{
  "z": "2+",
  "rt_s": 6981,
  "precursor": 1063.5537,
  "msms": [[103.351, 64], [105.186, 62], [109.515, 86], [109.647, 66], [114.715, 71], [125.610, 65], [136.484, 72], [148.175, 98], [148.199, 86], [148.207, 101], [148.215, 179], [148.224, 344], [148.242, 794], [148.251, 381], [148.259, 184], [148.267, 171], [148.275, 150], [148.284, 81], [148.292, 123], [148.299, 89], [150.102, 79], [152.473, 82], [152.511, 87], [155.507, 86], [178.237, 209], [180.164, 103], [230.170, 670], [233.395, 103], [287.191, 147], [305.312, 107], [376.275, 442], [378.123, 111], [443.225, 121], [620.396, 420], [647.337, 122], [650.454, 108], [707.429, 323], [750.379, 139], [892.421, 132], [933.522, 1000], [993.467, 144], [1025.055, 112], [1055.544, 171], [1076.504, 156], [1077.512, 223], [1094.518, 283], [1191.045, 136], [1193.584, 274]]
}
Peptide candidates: {"(+229.16)-GISC(+57.02)MNTTVPESPFK(+229.16)": 0.99}
Modified residues: a TMT 6/10/11-plex tag on the N-terminus, carbamidomethylation on C4 and a TMT 6/10/11-plex tag on K15 | Cleavages seen: 9 of 14 | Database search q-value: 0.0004 | From protein: inorganic diphosphatase (PPA1, A0ABI7YW96) | Position in protein: 239-253 | Organism: Felis catus | Order taken from the database: I2-C4, M5-N6, P10-E11, P13-F14
Interpreted peaks: whole tag (230.170), b_1 (287.191), y_1 (376.275), y_3 (620.396), b_4 (647.337), y_4 (707.429), b_6 (892.421), y_6 (933.522), b_7 (993.467), b_8-18 (1076.504), b_8 (1094.518), b_9 (1193.584)

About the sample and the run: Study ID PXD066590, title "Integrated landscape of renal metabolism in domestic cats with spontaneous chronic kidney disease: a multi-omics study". Organism: Felis catus. Conditions of this sample: material: kidney cortex. The protein sample was treated with trypsin for digestion. Run on Orbitrap Fusion Lumos.